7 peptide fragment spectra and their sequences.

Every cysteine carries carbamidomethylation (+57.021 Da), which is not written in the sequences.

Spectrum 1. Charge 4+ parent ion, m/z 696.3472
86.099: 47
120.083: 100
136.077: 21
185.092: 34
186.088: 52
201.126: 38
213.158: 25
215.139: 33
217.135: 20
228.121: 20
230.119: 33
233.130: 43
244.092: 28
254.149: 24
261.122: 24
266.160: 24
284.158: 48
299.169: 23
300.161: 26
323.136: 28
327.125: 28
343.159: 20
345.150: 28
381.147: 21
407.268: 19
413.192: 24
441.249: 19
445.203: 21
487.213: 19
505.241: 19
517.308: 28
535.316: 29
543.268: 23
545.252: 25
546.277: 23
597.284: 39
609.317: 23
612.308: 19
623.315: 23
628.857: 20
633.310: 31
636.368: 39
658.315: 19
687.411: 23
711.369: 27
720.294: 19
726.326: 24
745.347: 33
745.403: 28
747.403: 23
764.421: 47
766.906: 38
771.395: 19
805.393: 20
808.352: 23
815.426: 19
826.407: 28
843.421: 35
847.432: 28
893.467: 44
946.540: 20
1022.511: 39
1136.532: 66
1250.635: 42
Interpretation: GQLTTDQVFPYPSVLNEEQTQFLK
Conf.: 90%
Mods: none
Theoretical neutral mass: 2781.3861 Da
Bond coverage: 10 of 23
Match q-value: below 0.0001
Organism: Homo sapiens
Ions assigned:
86.099: 47 "imm(L/I)"
120.083: 100 "imm(F)"
136.077: 21 "imm(Y)"
185.092: 34 "n/a"
186.088: 52 "b2+"
201.126: 38 "n/a"
213.158: 25 "n/a"
215.139: 33 "n/a"
217.135: 20 "n/a"
228.121: 20 "n/a"
230.119: 33 "n/a"
233.130: 43 "n/a"
244.092: 28 "n/a"
254.149: 24 "n/a"
261.122: 24 "n/a"
266.160: 24 "n/a"
284.158: 48 "int. PSV"
299.169: 23 "b3+"
300.161: 26 "n/a"
323.136: 28 "n/a"
327.125: 28 "n/a"
343.159: 20 "int. DQV"
345.150: 28 "n/a"
381.147: 21 "n/a"
407.268: 19 "y3+"
413.192: 24 "n/a"
441.249: 19 "n/a"
445.203: 21 "int. PYPS"
487.213: 19 "int. EQTQ"
505.241: 19 "int. FPYP"
517.308: 28 "y4-H2O+"
535.316: 29 "y4+"
543.268: 23 "n/a"
545.252: 25 "n/a"
546.277: 23 "n/a"
597.284: 39 "n/a"
609.317: 23 "n/a"
612.308: 19 "n/a"
623.315: 23 "n/a"
628.857: 20 "n/a"
633.310: 31 "n/a"
636.368: 39 "y5+"
658.315: 19 "n/a"
687.411: 23 "n/a"
711.369: 27 "n/a"
720.294: 19 "n/a"
726.326: 24 "n/a"
745.347: 33 "n/a"
745.403: 28 "n/a"
747.403: 23 "y6-NH3+"
764.421: 47 "y6+"
766.906: 38 "y13++"
771.395: 19 "n/a"
805.393: 20 "n/a"
808.352: 23 "n/a"
815.426: 19 "a8+"
826.407: 28 "b8-NH3+"
843.421: 35 "b8+"
847.432: 28 "n/a"
893.467: 44 "y7+"
946.540: 20 "n/a"
1022.511: 39 "y8+"
1136.532: 66 "n/a"
1250.635: 42 "n/a"

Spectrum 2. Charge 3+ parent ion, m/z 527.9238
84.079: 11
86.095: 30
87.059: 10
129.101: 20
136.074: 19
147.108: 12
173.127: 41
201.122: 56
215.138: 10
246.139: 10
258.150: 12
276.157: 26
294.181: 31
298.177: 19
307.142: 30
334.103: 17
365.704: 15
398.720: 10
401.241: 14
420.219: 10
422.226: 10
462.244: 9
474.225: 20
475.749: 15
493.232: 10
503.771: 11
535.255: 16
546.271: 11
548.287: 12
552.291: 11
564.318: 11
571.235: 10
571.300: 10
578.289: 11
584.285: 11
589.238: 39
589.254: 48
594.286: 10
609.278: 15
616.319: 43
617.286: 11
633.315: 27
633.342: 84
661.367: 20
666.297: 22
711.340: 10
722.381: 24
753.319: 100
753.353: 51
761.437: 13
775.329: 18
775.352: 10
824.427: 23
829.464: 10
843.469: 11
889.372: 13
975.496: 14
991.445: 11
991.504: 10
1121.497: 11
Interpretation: KYNINPVSMDICK
Conf.: 99%
Mods: only the fixed ones
Theoretical neutral mass: 1580.7691 Da
Bond coverage: 7 of 12
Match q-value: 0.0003
Organism: Homo sapiens
Ions assigned:
84.079: 11 "n/a"
86.095: 30 "imm(L/I)"
87.059: 10 "n/a"
129.101: 20 "y1-H2O+"
136.074: 19 "imm(Y)"
147.108: 12 "n/a"
173.127: 41 "n/a"
201.122: 56 "n/a"
215.138: 10 "n/a"
246.139: 10 "n/a"
258.150: 12 "n/a"
276.157: 26 "n/a"
294.181: 31 "n/a"
298.177: 19 "n/a"
307.142: 30 "y2+"
334.103: 17 "n/a"
365.704: 15 "b6++"
398.720: 10 "n/a"
401.241: 14 "n/a"
420.219: 10 "y3+"
422.226: 10 "n/a"
462.244: 9 "n/a"
474.225: 20 "n/a"
475.749: 15 "n/a"
493.232: 10 "n/a"
503.771: 11 "n/a"
535.255: 16 "y4+"
546.271: 11 "n/a"
548.287: 12 "n/a"
552.291: 11 "n/a"
564.318: 11 "n/a"
571.235: 10 "n/a"
571.300: 10 "n/a"
578.289: 11 "n/a"
584.285: 11 "n/a"
589.238: 39 "n/a"
589.254: 48 "n/a"
594.286: 10 "n/a"
609.278: 15 "n/a"
616.319: 43 "b5-NH3+"
617.286: 11 "n/a"
633.315: 27 "n/a"
633.342: 84 "b5+"
661.367: 20 "n/a"
666.297: 22 "y5+"
711.340: 10 "n/a"
722.381: 24 "n/a"
753.319: 100 "y6+"
753.353: 51 "n/a"
761.437: 13 "n/a"
775.329: 18 "n/a"
775.352: 10 "n/a"
824.427: 23 "n/a"
829.464: 10 "b7+"
843.469: 11 "n/a"
889.372: 13 "n/a"
975.496: 14 "n/a"
991.445: 11 "n/a"
991.504: 10 "n/a"
1121.497: 11 "n/a"

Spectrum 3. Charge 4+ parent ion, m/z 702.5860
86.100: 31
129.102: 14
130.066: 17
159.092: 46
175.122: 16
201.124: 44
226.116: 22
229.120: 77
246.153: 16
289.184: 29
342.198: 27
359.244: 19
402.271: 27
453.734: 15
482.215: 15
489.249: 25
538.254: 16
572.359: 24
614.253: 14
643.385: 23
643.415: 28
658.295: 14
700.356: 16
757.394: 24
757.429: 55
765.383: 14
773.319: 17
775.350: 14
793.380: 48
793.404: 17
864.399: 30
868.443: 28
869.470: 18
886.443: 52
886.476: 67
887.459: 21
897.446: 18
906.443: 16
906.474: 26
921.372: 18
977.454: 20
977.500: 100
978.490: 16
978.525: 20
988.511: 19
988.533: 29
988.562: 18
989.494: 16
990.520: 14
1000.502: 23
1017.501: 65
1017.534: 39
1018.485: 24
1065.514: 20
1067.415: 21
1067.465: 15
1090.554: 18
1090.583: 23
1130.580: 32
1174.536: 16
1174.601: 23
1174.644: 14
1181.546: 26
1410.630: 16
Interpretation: VELFFKDDANNDPQWSEEQLIAAK
Conf.: 90%
Mods: none
Theoretical neutral mass: 2806.3450 Da
Bond coverage: 9 of 23
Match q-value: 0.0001
Organism: Homo sapiens
Ions assigned:
86.100: 31 "n/a"
129.102: 14 "y1-H2O+"
130.066: 17 "n/a"
159.092: 46 "imm(W)"
175.122: 16 "n/a"
201.124: 44 "a2+"
226.116: 22 "n/a"
229.120: 77 "b2+"
246.153: 16 "n/a"
289.184: 29 "y3+"
342.198: 27 "b3+"
359.244: 19 "n/a"
402.271: 27 "y4+"
453.734: 15 "n/a"
482.215: 15 "n/a"
489.249: 25 "n/a"
538.254: 16 "n/a"
572.359: 24 "n/a"
614.253: 14 "n/a"
643.385: 23 "n/a"
643.415: 28 "y6+"
658.295: 14 "n/a"
700.356: 16 "y12++"
757.394: 24 "n/a"
757.429: 55 "n/a"
765.383: 14 "n/a"
773.319: 17 "n/a"
775.350: 14 "n/a"
793.380: 48 "n/a"
793.404: 17 "n/a"
864.399: 30 "n/a"
868.443: 28 "n/a"
869.470: 18 "n/a"
886.443: 52 "n/a"
886.476: 67 "n/a"
887.459: 21 "n/a"
897.446: 18 "n/a"
906.443: 16 "n/a"
906.474: 26 "n/a"
921.372: 18 "n/a"
977.454: 20 "b8-NH3+"
977.500: 100 "n/a"
978.490: 16 "n/a"
978.525: 20 "n/a"
988.511: 19 "n/a"
988.533: 29 "y9+"
988.562: 18 "n/a"
989.494: 16 "n/a"
990.520: 14 "n/a"
1000.502: 23 "n/a"
1017.501: 65 "n/a"
1017.534: 39 "n/a"
1018.485: 24 "n/a"
1065.514: 20 "b9+"
1067.415: 21 "n/a"
1067.465: 15 "n/a"
1090.554: 18 "n/a"
1090.583: 23 "n/a"
1130.580: 32 "n/a"
1174.536: 16 "n/a"
1174.601: 23 "y10+"
1174.644: 14 "n/a"
1181.546: 26 "n/a"
1410.630: 16 "n/a"

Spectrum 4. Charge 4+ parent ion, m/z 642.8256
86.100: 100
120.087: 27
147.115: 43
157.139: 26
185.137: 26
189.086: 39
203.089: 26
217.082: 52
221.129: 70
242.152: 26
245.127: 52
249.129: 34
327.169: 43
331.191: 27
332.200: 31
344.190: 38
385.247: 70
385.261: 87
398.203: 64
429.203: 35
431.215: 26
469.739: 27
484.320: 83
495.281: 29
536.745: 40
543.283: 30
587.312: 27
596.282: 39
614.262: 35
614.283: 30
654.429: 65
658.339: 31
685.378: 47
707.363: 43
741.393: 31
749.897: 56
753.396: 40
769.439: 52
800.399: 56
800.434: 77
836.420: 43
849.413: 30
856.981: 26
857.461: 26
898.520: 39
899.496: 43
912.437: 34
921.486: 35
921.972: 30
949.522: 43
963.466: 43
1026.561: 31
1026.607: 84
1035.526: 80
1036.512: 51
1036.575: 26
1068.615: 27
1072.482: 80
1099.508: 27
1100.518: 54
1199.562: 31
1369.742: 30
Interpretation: SEPTQALELTEDDIKEDGIVPLR
Conf.: 90%
Mods: none
Theoretical neutral mass: 2567.2966 Da
Bond coverage: 11 of 22
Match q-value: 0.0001
Organism: Homo sapiens
Ions assigned:
86.100: 100 "imm(L/I)"
120.087: 27 "n/a"
147.115: 43 "n/a"
157.139: 26 "n/a"
185.137: 26 "n/a"
189.086: 39 "a2+"
203.089: 26 "n/a"
217.082: 52 "b2+"
221.129: 70 "n/a"
242.152: 26 "n/a"
245.127: 52 "n/a"
249.129: 34 "n/a"
327.169: 43 "int. PTQ"
331.191: 27 "n/a"
332.200: 31 "n/a"
344.190: 38 "n/a"
385.247: 70 "n/a"
385.261: 87 "y3+"
398.203: 64 "int. PTQA"
429.203: 35 "n/a"
431.215: 26 "n/a"
469.739: 27 "n/a"
484.320: 83 "y4+"
495.281: 29 "n/a"
536.745: 40 "n/a"
543.283: 30 "n/a"
587.312: 27 "n/a"
596.282: 39 "b6-H2O+"
614.262: 35 "n/a"
614.283: 30 "b6+"
654.429: 65 "y6+"
658.339: 31 "n/a"
685.378: 47 "y12++"
707.363: 43 "n/a"
741.393: 31 "y13-NH3++"
749.897: 56 "y13++"
753.396: 40 "n/a"
769.439: 52 "n/a"
800.399: 56 "y14++"
800.434: 77 "n/a"
836.420: 43 "n/a"
849.413: 30 "n/a"
856.981: 26 "n/a"
857.461: 26 "n/a"
898.520: 39 "y8+"
899.496: 43 "n/a"
912.437: 34 "n/a"
921.486: 35 "y16++"
921.972: 30 "n/a"
949.522: 43 "n/a"
963.466: 43 "n/a"
1026.561: 31 "n/a"
1026.607: 84 "y9+"
1035.526: 80 "n/a"
1036.512: 51 "n/a"
1036.575: 26 "n/a"
1068.615: 27 "n/a"
1072.482: 80 "n/a"
1099.508: 27 "n/a"
1100.518: 54 "n/a"
1199.562: 31 "b11+"
1369.742: 30 "y12+"

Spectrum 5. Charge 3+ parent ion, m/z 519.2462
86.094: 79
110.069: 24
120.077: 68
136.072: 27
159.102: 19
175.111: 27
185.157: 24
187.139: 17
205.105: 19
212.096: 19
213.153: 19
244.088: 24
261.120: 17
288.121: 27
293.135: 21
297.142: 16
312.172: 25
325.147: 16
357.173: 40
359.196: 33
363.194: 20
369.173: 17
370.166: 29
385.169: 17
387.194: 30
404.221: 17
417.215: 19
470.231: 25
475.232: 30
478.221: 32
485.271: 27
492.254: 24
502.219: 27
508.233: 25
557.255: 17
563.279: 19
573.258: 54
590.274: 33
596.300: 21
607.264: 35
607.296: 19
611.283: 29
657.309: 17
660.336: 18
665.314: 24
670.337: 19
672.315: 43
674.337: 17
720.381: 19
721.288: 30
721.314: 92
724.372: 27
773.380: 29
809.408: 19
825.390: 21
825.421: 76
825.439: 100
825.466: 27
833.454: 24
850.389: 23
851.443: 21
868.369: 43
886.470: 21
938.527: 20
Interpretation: TADVTSLFGGEDTSR
Conf.: 99%
Mods: none
Theoretical neutral mass: 1554.7162 Da
Bond coverage: 7 of 14
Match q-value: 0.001
Organism: Homo sapiens
Ions assigned:
86.094: 79 "imm(L/I)"
110.069: 24 "n/a"
120.077: 68 "imm(F)"
136.072: 27 "n/a"
159.102: 19 "n/a"
175.111: 27 "n/a"
185.157: 24 "n/a"
187.139: 17 "n/a"
205.105: 19 "n/a"
212.096: 19 "n/a"
213.153: 19 "n/a"
244.088: 24 "n/a"
261.120: 17 "n/a"
288.121: 27 "b3+"
293.135: 21 "n/a"
297.142: 16 "n/a"
312.172: 25 "n/a"
325.147: 16 "n/a"
357.173: 40 "n/a"
359.196: 33 "n/a"
363.194: 20 "y3+"
369.173: 17 "b4-H2O+"
370.166: 29 "n/a"
385.169: 17 "n/a"
387.194: 30 "b4+"
404.221: 17 "n/a"
417.215: 19 "n/a"
470.231: 25 "b5-H2O+"
475.232: 30 "n/a"
478.221: 32 "y4+"
485.271: 27 "n/a"
492.254: 24 "n/a"
502.219: 27 "n/a"
508.233: 25 "n/a"
557.255: 17 "b6-H2O+"
563.279: 19 "n/a"
573.258: 54 "n/a"
590.274: 33 "n/a"
596.300: 21 "n/a"
607.264: 35 "y5+"
607.296: 19 "n/a"
611.283: 29 "n/a"
657.309: 17 "n/a"
660.336: 18 "n/a"
665.314: 24 "n/a"
670.337: 19 "b7-H2O+"
672.315: 43 "n/a"
674.337: 17 "n/a"
720.381: 19 "n/a"
721.288: 30 "n/a"
721.314: 92 "y7+"
724.372: 27 "n/a"
773.380: 29 "n/a"
809.408: 19 "n/a"
825.390: 21 "n/a"
825.421: 76 "n/a"
825.439: 100 "n/a"
825.466: 27 "n/a"
833.454: 24 "n/a"
850.389: 23 "n/a"
851.443: 21 "n/a"
868.369: 43 "y8+"
886.470: 21 "n/a"
938.527: 20 "n/a"

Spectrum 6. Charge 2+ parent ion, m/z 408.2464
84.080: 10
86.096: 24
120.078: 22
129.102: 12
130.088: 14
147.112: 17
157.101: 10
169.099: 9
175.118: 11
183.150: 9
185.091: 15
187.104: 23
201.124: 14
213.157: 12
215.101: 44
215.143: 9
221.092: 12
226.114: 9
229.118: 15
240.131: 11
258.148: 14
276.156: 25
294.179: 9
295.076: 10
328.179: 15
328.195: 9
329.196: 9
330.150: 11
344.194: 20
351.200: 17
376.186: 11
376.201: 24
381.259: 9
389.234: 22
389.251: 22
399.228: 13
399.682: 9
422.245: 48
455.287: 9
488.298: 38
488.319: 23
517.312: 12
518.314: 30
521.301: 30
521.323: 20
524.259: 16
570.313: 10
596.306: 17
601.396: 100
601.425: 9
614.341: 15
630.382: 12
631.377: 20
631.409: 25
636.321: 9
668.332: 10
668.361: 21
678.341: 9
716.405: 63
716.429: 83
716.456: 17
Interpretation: VDLVLEK
Conf.: 99%
Mods: none
Theoretical neutral mass: 814.4800 Da
Bond coverage: 6 of 6
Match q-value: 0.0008
Organism: Homo sapiens
Ions assigned:
84.080: 10 "imm(K-NH3)"
86.096: 24 "imm(L/I)"
120.078: 22 "n/a"
129.102: 12 "y1-H2O+"
130.088: 14 "y1-NH3+"
147.112: 17 "y1+"
157.101: 10 "n/a"
169.099: 9 "n/a"
175.118: 11 "n/a"
183.150: 9 "n/a"
185.091: 15 "n/a"
187.104: 23 "a2+"
201.124: 14 "n/a"
213.157: 12 "n/a"
215.101: 44 "b2+"
215.143: 9 "n/a"
221.092: 12 "n/a"
226.114: 9 "n/a"
229.118: 15 "n/a"
240.131: 11 "n/a"
258.148: 14 "y2-H2O+"
276.156: 25 "y2+"
294.179: 9 "n/a"
295.076: 10 "n/a"
328.179: 15 "b3+"
328.195: 9 "n/a"
329.196: 9 "n/a"
330.150: 11 "n/a"
344.194: 20 "n/a"
351.200: 17 "n/a"
376.186: 11 "n/a"
376.201: 24 "n/a"
381.259: 9 "n/a"
389.234: 22 "y3+"
389.251: 22 "n/a"
399.228: 13 "n/a"
399.682: 9 "n/a"
422.245: 48 "n/a"
455.287: 9 "n/a"
488.298: 38 "y4+"
488.319: 23 "n/a"
517.312: 12 "n/a"
518.314: 30 "n/a"
521.301: 30 "n/a"
521.323: 20 "n/a"
524.259: 16 "n/a"
570.313: 10 "n/a"
596.306: 17 "n/a"
601.396: 100 "y5+"
601.425: 9 "n/a"
614.341: 15 "n/a"
630.382: 12 "n/a"
631.377: 20 "n/a"
631.409: 25 "n/a"
636.321: 9 "n/a"
668.332: 10 "n/a"
668.361: 21 "n/a"
678.341: 9 "n/a"
716.405: 63 "n/a"
716.429: 83 "y6+"
716.456: 17 "n/a"

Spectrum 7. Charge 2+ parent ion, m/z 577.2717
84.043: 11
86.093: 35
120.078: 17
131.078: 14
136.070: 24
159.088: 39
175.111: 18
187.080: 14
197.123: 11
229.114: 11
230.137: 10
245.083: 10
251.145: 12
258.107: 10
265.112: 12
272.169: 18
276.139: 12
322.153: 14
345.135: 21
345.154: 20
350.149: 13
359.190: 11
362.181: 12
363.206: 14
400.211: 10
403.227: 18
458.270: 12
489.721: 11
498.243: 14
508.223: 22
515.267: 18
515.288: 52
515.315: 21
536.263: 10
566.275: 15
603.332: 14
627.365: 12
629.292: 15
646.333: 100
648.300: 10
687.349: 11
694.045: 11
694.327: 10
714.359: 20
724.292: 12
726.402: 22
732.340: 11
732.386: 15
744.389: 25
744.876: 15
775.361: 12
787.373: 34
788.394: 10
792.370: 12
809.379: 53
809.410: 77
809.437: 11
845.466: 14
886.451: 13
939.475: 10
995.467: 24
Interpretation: SAWYMGPVSR
Conf.: 99%
Mods: none
Theoretical neutral mass: 1152.5386 Da
Bond coverage: 5 of 9
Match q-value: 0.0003
Organism: Homo sapiens
Ions assigned:
84.043: 11 "n/a"
86.093: 35 "n/a"
120.078: 17 "n/a"
131.078: 14 "n/a"
136.070: 24 "n/a"
159.088: 39 "n/a"
175.111: 18 "n/a"
187.080: 14 "n/a"
197.123: 11 "n/a"
229.114: 11 "n/a"
230.137: 10 "n/a"
245.083: 10 "n/a"
251.145: 12 "n/a"
258.107: 10 "n/a"
265.112: 12 "n/a"
272.169: 18 "n/a"
276.139: 12 "n/a"
322.153: 14 "n/a"
345.135: 21 "n/a"
345.154: 20 "b3+"
350.149: 13 "n/a"
359.190: 11 "n/a"
362.181: 12 "n/a"
363.206: 14 "n/a"
400.211: 10 "n/a"
403.227: 18 "n/a"
458.270: 12 "y4+"
489.721: 11 "y8-NH3++"
498.243: 14 "y8++"
508.223: 22 "b4+"
515.267: 18 "n/a"
515.288: 52 "y5+"
515.315: 21 "n/a"
536.263: 10 "n/a"
566.275: 15 "n/a"
603.332: 14 "n/a"
627.365: 12 "n/a"
629.292: 15 "n/a"
646.333: 100 "y6+"
648.300: 10 "n/a"
687.349: 11 "n/a"
694.045: 11 "n/a"
694.327: 10 "n/a"
714.359: 20 "n/a"
724.292: 12 "n/a"
726.402: 22 "n/a"
732.340: 11 "n/a"
732.386: 15 "n/a"
744.389: 25 "n/a"
744.876: 15 "n/a"
775.361: 12 "n/a"
787.373: 34 "n/a"
788.394: 10 "n/a"
792.370: 12 "y7-NH3+"
809.379: 53 "n/a"
809.410: 77 "y7+"
809.437: 11 "n/a"
845.466: 14 "n/a"
886.451: 13 "n/a"
939.475: 10 "n/a"
995.467: 24 "y8+"

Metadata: Organism(s): Homo sapiens. Enzyme used for proteolysis: trypsin. Spectra from TripleTOF 5600.